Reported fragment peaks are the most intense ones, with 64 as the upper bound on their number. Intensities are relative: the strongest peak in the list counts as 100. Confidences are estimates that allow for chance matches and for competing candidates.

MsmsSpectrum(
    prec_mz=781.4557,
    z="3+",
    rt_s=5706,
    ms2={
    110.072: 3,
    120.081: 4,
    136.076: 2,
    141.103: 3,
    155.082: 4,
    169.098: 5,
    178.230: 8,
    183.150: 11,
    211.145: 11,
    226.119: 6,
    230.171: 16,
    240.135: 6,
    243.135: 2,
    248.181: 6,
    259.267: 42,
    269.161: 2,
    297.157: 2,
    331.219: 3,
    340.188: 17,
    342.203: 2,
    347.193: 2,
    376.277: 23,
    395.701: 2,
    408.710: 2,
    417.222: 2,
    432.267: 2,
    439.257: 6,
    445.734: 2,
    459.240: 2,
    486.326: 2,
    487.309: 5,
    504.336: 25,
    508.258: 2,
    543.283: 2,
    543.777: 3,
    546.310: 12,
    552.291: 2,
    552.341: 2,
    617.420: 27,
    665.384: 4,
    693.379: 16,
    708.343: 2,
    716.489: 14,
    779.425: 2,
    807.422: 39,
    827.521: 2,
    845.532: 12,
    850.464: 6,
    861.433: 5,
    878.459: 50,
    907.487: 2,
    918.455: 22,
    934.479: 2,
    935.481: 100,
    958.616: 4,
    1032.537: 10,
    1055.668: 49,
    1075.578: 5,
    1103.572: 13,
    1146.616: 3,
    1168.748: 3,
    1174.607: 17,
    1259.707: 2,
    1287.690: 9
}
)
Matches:
1) (+229.16)-TTNFNAGPAALPLEVLQK(+229.16) 99%
Formula: C101[13C]8H178N24[15N]2O30
Monoisotopic mass: 2341.3411 Da
Precursor error: +1.8 ppm
Matched intensity: 87%
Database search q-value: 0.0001
Protein match: Phosphoserine aminotransferase (serC, P80862)
Taxon: Bacillus subtilis
Precursor neutral mass: 2341.345 Da
Order not fixed by the main ion series: none
Peak assignments:
imm. F 120.081
int PA-CO 141.103
int GP 155.082
int PA 169.098
int LP-CO 183.150
int LP 211.145
int AGP 226.119
tag ion 230.171
int PAA 240.135
int LE 243.135
int AGPA 297.157
b1 331.219
int PLE 340.188
int LEV 342.203
y1 376.277
b2 432.267
int PLEV 439.257
y2-H2O 486.326
y2-NH3 487.309
y2 504.336
b3 546.310
int PLEVL 552.341
y3 617.420
a4 665.384
b4 693.379
y4 716.489
a5 779.425
b5 807.422
y5-H2O 827.521
y5 845.532
a6 850.464
b6-NH3 861.433
b6 878.459
a7 907.487
b7-NH3 918.455
b7 935.481
y6 958.616
b8 1032.537
y7 1055.668
a9 1075.578
b9 1103.572
a10 1146.616
y8 1168.748
b10 1174.607
b11 1287.690

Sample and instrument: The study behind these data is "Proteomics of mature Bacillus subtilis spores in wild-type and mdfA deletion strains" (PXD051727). The biological source of the sample is Bacillus subtilis PY79. Sample conditions: strain: PY79; material: mature spores; extract: high pH reversed-phase peptide fraction; fraction: 6. The peptides result from digestion with trypsin. The instrument was Orbitrap Fusion.